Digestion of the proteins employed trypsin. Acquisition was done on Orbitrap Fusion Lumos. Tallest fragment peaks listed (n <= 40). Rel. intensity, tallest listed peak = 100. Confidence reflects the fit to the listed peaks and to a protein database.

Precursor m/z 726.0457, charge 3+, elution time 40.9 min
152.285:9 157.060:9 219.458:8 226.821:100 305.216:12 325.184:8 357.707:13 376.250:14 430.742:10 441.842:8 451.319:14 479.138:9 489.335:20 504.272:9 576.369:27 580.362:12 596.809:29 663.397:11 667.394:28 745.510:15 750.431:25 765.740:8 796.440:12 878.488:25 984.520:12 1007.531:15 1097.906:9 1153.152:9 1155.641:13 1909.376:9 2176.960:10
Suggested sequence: (+304.21)-AISSSQENASTESK(+304.21)Q(+0.98), probability 0.99
Molecular formula: C77[13C]14H152N20[15N]4O36
Precursor error: +0.0 ppm
Intensity explained: 41%
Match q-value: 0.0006
Neutral mass: 2175.115 Da
Residues whose order the peaks leave open: N8-A9, S10-T11, K14-Q15
Peaks accounted for: {"intact tag": 305.216, "b(1)": 376.250, "b(2)": 489.335, "b(3)": 576.369, "y(2)": 580.362, "b(4)": 663.397, "y(3)": 667.394, "b(5)": 750.431, "y(4)": 796.440, "b(6)": 878.488, "y(6)": 984.520, "b(7)": 1007.531}